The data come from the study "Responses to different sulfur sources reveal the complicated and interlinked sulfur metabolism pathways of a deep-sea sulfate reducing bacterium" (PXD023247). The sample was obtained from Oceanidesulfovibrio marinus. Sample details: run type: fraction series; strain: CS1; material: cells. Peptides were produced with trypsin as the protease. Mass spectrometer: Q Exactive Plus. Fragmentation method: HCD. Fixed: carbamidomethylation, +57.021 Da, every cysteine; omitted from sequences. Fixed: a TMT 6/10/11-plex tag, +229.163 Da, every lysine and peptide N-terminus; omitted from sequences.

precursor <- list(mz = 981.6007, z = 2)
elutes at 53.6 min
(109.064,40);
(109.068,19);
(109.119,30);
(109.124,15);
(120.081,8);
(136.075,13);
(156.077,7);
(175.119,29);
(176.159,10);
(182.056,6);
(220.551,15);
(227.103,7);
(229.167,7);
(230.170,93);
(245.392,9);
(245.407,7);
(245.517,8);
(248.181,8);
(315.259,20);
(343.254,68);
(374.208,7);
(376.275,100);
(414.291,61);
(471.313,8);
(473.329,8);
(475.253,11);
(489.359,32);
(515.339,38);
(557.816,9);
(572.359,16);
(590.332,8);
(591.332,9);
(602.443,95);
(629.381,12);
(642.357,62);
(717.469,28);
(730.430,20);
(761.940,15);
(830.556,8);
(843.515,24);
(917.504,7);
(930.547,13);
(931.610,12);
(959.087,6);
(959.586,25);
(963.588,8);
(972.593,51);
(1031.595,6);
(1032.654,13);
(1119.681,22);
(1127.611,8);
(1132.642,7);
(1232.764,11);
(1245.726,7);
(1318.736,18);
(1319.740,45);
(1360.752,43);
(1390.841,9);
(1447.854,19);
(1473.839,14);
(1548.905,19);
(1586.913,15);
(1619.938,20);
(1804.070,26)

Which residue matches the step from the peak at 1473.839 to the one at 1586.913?
For a gap of 113.074, the match is leucine or isoleucine (L/I), with residue mass 113.084.

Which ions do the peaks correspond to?
- 230.17: intact tag
- 315.26: a1
- 343.25: b1
- 376.28: y1
- 414.29: b2
- 489.36: y2
- 515.34: b3
- 572.36: b4
- 602.44: y3
- 629.38: b5
- 717.47: y4
- 730.43: b6
- 830.56: y5
- 843.52: b7
- 930.55: b8
- 931.61: y6
- 972.59: parent-H2O(2+)
- 1031.60: b9
- 1032.65: y7
- 1119.68: y8
- 1132.64: b10
- 1232.76: y9
- 1245.73: b11
- 1360.75: b12
- 1390.84: y11
- 1447.85: y12
- 1473.84: b13
- 1548.91: y13
- 1586.91: b14
- 1619.94: y14

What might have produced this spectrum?
LATGGTLSTTIDLLK
How sure: 0.99
Runners-up: nothing close

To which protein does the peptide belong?
Uracil phosphoribosyltransferase (upp, A0A6P1ZEZ9), residues 132 to 146.

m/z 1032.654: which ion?
Peak m/z 1032.654 -> y7: the last 7 residues (TTIDLLK), charge 1+.

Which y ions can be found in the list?
y1, y2, y3, y4, y5, y6, y7, y8, y9, y11, y12, y13 and y14.